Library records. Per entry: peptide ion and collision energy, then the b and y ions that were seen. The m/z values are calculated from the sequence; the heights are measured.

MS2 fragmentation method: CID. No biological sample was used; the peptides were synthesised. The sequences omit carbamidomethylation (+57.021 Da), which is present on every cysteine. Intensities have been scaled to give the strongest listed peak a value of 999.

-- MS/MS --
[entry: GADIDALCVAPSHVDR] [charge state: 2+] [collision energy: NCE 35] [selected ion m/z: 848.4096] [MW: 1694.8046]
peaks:
290.146 20 (y2) / 357.177 20 (b4) / 389.214 30 (y3) / 472.204 30 (b5) /
520.751 10 (y9^2+) / 526.273 40 (y4) / 543.241 70 (b6) / 577.293 10 (y10^2+) /
612.811 70 (y11^2+) / 613.305 70 (y5) / 654.306 10 (b13^2+) / 656.325 110 (b7) /
670.325 40 (y12^2+) / 710.358 999 (y6) / 726.867 140 (y13^2+) / 781.395 709 (y7) /
784.380 70 (y14^2+) / 816.356 180 (b8) / 819.899 30 (y15^2+) / 880.464 250 (y8) /
915.424 120 (b9) / 986.461 190 (b10) / 1040.494 579 (y9) / 1153.578 200 (y10) /
1170.546 10 (b12) / 1224.615 110 (y11) / 1307.605 30 (b13) / 1339.642 100 (y12) /
1406.673 40 (b14) / 1521.700 50 (b15)

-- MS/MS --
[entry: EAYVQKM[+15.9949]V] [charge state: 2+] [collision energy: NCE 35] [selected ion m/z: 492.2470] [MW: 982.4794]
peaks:
201.087 97 (b2) / 265.122 129 (y2) / 310.675 129 (y5^2+) / 364.150 129 (b3) /
392.207 258 (y6^2+) / 393.217 774 (y3) / 433.707 387 (b7^2+) / 463.219 161 (b4) /
521.275 999 (y4) / 591.277 97 (b5) / 620.344 516 (y5) / 719.372 129 (b6) /
783.407 226 (y6) / 866.408 97 (b7)

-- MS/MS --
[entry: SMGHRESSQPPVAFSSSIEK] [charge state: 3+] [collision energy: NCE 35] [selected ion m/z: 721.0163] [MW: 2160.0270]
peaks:
393.172 21 (b7^2+) / 436.688 21 (b8^2+) / 476.271 10 (y4) / 484.258 21 (y9^2+) /
500.717 250 (b9^2+) / 532.785 42 (y10^2+) / 549.243 198 (b10^2+) / 563.304 21 (y5) /
569.261 10 (b5) / 581.311 999 (y11^2+) / 597.770 52 (b11^2+) / 647.304 187 (b12^2+) /
650.336 52 (y6) / 682.822 146 (b13^2+) / 688.856 21 (y13^2+) / 698.304 21 (b6) /
756.357 42 (b14^2+) / 785.336 10 (b7) / 797.404 135 (y7) / 799.873 21 (b15^2+) /
868.441 177 (y8) / 872.368 31 (b8) / 874.944 31 (y16^2+) / 886.905 21 (b17^2+) /
943.447 31 (b18^2+) / 967.509 42 (y9) / 971.984 125 (y18^2+) / 1000.427 718 (b9) /
1007.968 42 (b19^2+) / 1064.562 208 (y10) / 1161.615 219 (y11)

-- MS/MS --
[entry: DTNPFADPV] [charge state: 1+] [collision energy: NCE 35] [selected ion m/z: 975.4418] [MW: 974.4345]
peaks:
575.246 40 (b5) / 645.324 300 (y6) / 646.283 250 (b6) / 759.367 70 (y7) /
761.310 999 (b7) / 858.363 50 (b8) / 860.415 20 (y8)

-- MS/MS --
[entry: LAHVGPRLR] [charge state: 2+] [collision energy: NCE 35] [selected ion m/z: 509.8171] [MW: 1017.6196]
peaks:
175.119 179 (y1) / 185.128 21 (b2) / 211.132 11 (b4^2+) / 288.203 105 (y2) /
299.693 21 (y5^2+) / 322.187 736 (b3) / 349.227 74 (y6^2+) / 366.219 21 (b7^2+) /
417.756 999 (y7^2+) / 421.256 273 (b4) / 422.761 95 (b8^2+) / 444.304 95 (y3) /
453.275 452 (y8^2+) / 478.277 252 (b5) / 541.357 221 (y4) / 575.330 21 (b6) /
598.378 620 (y5) / 697.447 284 (y6) / 731.431 137 (b7) / 834.506 32 (y7) /
844.515 252 (b8) / 905.543 11 (y8)

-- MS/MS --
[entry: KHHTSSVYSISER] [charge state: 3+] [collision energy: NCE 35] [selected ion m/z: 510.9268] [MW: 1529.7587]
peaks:
175.119 50 (y1) / 252.638 40 (b4^2+) / 266.161 80 (b2) / 296.154 80 (b5^2+) /
304.162 70 (y2) / 339.670 80 (b6^2+) / 377.690 340 (y6^2+) / 389.204 759 (b7^2+) /
391.194 619 (y3) / 403.220 90 (b3) / 427.224 20 (y7^2+) / 470.740 999 (y8^2+) /
504.268 440 (b4) / 564.780 40 (y10^2+) / 570.793 270 (b10^2+) / 591.310 939 (y5) /
614.309 60 (b11^2+) / 633.310 220 (y11^2+) / 678.332 70 (b6) / 701.839 360 (y12^2+) /
754.373 709 (y6) / 777.400 230 (b7) / 853.441 40 (y7) / 940.464 90 (b8) /
1027.496 30 (b9)

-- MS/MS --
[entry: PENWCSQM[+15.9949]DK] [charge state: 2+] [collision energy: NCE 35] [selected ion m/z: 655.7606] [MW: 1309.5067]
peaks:
227.103 80 (b2) / 262.140 20 (y2) / 341.146 100 (b3) / 409.175 40 (y3) /
527.225 60 (b4) / 537.234 30 (y4) / 542.713 20 (y8^2+) / 607.234 20 (y9^2+) /
624.266 999 (y5) / 687.255 40 (b5) / 784.296 230 (y6) / 902.346 20 (b7) /
970.376 160 (y7) / 1049.381 20 (b8) / 1084.419 330 (y8) / 1164.408 70 (b9) /
1213.461 50 (y9)